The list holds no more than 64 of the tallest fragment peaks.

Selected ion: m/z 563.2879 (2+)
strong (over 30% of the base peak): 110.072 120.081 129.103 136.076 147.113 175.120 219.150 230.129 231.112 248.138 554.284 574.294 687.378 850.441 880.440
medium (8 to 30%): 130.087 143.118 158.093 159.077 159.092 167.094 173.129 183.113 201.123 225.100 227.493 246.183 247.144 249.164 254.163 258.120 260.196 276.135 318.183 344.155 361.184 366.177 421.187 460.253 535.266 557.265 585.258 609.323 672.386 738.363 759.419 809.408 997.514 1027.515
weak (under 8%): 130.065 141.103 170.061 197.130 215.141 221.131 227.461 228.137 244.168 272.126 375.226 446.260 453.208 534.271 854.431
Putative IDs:
#1 QFYINVE[+57.0215]R (fairly high, 90%)
Mods: carbamidomethylation on E7
Chemical formula: C51H76N14O15
Theoretical neutral mass: 1124.5615 Da
Neutral mass: 1124.561 Da
Order taken from the database: none
Explained peaks:
* 120.081 = Imm-F
* 136.076 = Imm-Y
* 158.093 = y1-17
* 175.120 = y1
* 248.138 = a2
* 276.135 = b2
* 344.155 = y2-17
* 361.184 = y2
* 421.187 = b3-18
* 460.253 = y3
* 534.271 = b4-18
* 554.284 = p-18^2+
* 557.265 = y4-17
* 574.294 = y4
* 687.378 = y5
* 850.441 = y6
* 997.514 = y7

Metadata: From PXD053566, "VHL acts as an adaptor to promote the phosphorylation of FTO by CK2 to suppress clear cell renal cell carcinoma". The origin of the sample is Homo sapiens. Proteins were cut into peptides with trypsin. MS2 spectra: HCD, acquired on Q Exactive HF.